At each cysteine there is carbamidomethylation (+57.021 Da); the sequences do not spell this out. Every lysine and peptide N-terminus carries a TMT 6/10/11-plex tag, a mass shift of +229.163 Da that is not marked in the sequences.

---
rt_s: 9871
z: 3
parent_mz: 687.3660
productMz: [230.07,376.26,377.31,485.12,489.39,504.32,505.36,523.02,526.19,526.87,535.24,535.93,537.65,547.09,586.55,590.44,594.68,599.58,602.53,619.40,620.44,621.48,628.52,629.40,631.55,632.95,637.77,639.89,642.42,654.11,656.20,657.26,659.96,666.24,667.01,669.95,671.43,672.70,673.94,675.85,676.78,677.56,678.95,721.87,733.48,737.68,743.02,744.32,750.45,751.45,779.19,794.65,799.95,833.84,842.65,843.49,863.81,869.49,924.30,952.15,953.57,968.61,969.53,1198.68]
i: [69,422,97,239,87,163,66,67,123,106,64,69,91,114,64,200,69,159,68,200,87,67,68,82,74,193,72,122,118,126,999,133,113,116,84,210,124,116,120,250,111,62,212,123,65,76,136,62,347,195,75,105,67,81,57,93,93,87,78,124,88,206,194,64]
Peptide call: TM[Oxidation]DYLVTQIMDQK - 99%
Modified residues: oxidation on M2 | Elemental formula: C84[13C]8H152N18[15N]2O28S2 | Precursor mass error: +1.3 ppm | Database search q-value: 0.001 | Protein: Germinal-center associated nuclear protein (MCM3AP, O60318) | Organism: Homo sapiens | Observed mass: 2059.076 Da | Stretches of unproven order: T1-L5
Interpreted peaks: y1 = 376.26, y2 = 504.32, y3 = 619.40, y4 = 750.45, y7++ = 547.09, b5 = 869.49, b6 = 968.61, b6++ = 485.12, b7++ = 535.24, b8++ = 599.58, b9++ = 656.20, b11++ = 779.19, y4-NH3 = 733.48, b8-H2O++ = 590.44, y1 13C = 377.31, y2 13C = 505.36, y3 13C = 620.44, y4 13C = 751.45

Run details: Species sampled: Homo sapiens. Digestion of the proteins employed trypsin. Fragmentation: CID; instrument: Orbitrap Fusion Lumos. Fragments were measured at unit resolution, so match them within 0.5 m/z.